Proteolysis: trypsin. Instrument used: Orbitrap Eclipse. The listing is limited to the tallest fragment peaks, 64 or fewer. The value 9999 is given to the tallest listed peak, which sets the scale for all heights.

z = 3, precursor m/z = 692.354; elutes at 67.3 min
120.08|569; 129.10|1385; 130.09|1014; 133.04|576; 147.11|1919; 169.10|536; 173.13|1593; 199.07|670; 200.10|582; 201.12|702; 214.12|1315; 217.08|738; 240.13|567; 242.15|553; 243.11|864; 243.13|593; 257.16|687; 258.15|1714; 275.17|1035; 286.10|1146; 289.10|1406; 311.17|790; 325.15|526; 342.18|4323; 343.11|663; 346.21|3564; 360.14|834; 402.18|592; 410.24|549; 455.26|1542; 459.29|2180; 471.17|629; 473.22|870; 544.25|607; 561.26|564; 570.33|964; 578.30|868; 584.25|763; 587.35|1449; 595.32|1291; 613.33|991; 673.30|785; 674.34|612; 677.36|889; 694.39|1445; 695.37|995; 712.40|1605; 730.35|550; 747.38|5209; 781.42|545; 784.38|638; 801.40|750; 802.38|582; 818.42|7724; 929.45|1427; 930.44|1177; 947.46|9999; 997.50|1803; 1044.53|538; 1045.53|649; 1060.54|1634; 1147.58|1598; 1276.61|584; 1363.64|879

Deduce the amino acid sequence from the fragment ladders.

Precursor m/z = 692.354, charge = 3+, neutral mass = 2074.040 Da.

The y series goes from the C-terminus, and its starting value is water plus a proton (19.018):
y1 147.11: +128.09 = K
y2 275.17: +128.06 = Q
y3 346.21: +71.04 = A
y4 459.29: +113.08 = L/I
y5 587.35: +128.06 = Q
y6 747.38: +160.03 = C(+57.02)
y7 818.42: +71.04 = A
y8 947.46: +129.04 = E
y9 1060.54: +113.08 = L/I
y10 1147.58: +87.04 = S
y11 1276.61: +129.03 = E
y12 1363.64: +87.03 = S
The gap from the last y ion to the whole peptide (MH+) is 711.41, which corresponds to a gap, not read here

Start at 1.007 (a proton) and follow the b series from the N-terminus:
b2 214.12: +213.11 = perhaps G + R, or N + V (order unknown)
b3 342.18: +128.06 = Q
b4 455.26: +113.08 = L/I
b6 613.33: +158.07 = perhaps A + S, or G + T (order unknown)
b7 712.40: +99.07 = V

These steps get as far as <213.11>QL<158.07>VSESLEAC(+57.02)QLAQK, leaving the gaps open. L stands for leucine or isoleucine, which have the same mass.

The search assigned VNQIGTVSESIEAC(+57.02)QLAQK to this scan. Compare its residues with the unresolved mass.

- VN: calculated 213.111, observed 213.11
- GT: calculated 158.069, observed 158.07
Its calculated mass is 2074.036 Da, and the precursor gives 2074.040.

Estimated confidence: 99%
Fragment matches:
  947.46 y8
  818.42 y7
  747.38 y6
  342.18 b3
  346.21 y3
  459.29 y4
  147.11 y1
  997.50 b10-H2O
  258.15 y2-NH3
  1060.54 y9
  712.40 b7
  1147.58 y10
  173.13 internal-TV-CO
  455.26 b4
  587.35 y5
  694.39 b7-H2O
  929.45 y8-H2O
  289.10 internal-C(+57.02)Q
  129.10 y1-H2O
  214.12 b2
  595.32 b6-H2O
  930.44 y8-NH3
  275.17 y2
  130.09 y1-NH3
  695.37 b7-NH3
  613.33 b6
  570.33 y5-NH3
  1363.64 y12
  473.22 internal-AC(+57.02)QL
  243.11 internal-NQ
  360.14 internal-AC(+57.02)Q
  801.40 y7-NH3
  217.08 internal-SE
  201.12 internal-TV
  257.16 y2-H2O
  199.07 internal-SE-H2O
  243.13 internal-IE
  402.18 internal-C(+57.02)QL
  1276.61 y11
  200.10 internal-AQ
  802.38 y15-NH3++
  133.04 C(cam) immonium
  242.15 internal-QI
  730.35 y6-NH3
  781.42 b8-H2O
  325.15 b3-NH3